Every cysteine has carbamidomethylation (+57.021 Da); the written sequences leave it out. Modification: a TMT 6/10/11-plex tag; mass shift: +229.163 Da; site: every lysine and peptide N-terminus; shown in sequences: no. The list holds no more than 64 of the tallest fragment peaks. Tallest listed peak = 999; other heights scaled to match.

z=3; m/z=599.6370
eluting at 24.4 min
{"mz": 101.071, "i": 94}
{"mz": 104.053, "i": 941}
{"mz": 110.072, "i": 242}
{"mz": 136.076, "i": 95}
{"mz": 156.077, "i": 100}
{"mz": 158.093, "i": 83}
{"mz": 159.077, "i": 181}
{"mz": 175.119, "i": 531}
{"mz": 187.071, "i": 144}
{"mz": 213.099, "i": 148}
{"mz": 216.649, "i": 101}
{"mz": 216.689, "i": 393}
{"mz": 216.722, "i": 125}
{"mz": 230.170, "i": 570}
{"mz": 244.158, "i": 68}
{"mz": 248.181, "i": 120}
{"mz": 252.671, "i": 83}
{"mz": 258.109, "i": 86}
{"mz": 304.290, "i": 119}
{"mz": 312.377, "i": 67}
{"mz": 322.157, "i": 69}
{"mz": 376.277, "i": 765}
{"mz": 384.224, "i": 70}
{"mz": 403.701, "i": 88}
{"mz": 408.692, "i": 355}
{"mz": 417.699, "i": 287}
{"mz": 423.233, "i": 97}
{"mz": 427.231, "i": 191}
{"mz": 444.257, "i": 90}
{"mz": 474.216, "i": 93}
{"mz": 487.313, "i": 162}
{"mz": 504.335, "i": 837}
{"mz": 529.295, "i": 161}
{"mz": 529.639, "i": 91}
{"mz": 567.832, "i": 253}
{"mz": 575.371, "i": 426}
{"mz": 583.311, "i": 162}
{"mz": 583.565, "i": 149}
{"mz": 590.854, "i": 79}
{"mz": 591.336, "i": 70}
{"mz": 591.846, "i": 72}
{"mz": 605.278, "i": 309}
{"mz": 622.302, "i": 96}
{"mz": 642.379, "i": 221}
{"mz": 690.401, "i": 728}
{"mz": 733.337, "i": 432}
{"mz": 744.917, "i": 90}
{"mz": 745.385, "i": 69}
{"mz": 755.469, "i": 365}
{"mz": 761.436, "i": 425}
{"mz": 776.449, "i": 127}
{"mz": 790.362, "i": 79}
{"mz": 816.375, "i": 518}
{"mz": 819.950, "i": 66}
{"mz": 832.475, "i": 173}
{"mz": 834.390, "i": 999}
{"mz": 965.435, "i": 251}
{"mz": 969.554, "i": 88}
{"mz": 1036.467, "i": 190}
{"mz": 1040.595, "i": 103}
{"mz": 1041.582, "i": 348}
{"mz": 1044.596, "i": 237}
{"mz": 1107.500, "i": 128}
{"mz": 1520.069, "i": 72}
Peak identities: 101.071 -> imm Q, 104.053 -> imm M, 159.077 -> AN(+0.98)-CO internal, 187.071 -> AN(+0.98) internal, 230.170 -> tag ion, 244.158 -> y2-NH3++, 252.671 -> y2++, 258.109 -> AAN(+0.98) internal, 376.277 -> y1, 487.313 -> y2-NH3, 504.335 -> y2, 575.371 -> y3, 605.278 -> b3, 690.401 -> y4, 733.337 -> b4, 761.436 -> y5, 816.375 -> b5-H2O, 832.475 -> y6, 834.390 -> b5, 965.435 -> b6, 1036.467 -> b7, 1107.500 -> b8
Interpretation: EMDQTMAAN(+0.98)AQK [firm]
Molecular formula: C68[13C]8H127N17[15N]2O26S2
Calculated mass: 1795.8850 Da
Bond coverage: 9 of 11
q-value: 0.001
Organism: Rattus norvegicus
Measured neutral mass: 1795.889 Da
Order taken from the database: E1-D3

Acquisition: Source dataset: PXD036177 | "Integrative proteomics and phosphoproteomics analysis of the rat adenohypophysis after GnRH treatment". Sample origin: Rattus norvegicus. Sample details: material: adenohypophysis; multiplexed conditions: negative control and GnRH (gonadorelin) treated. The digestion used trypsin. How were the spectra acquired? On Q Exactive HF, using HCD.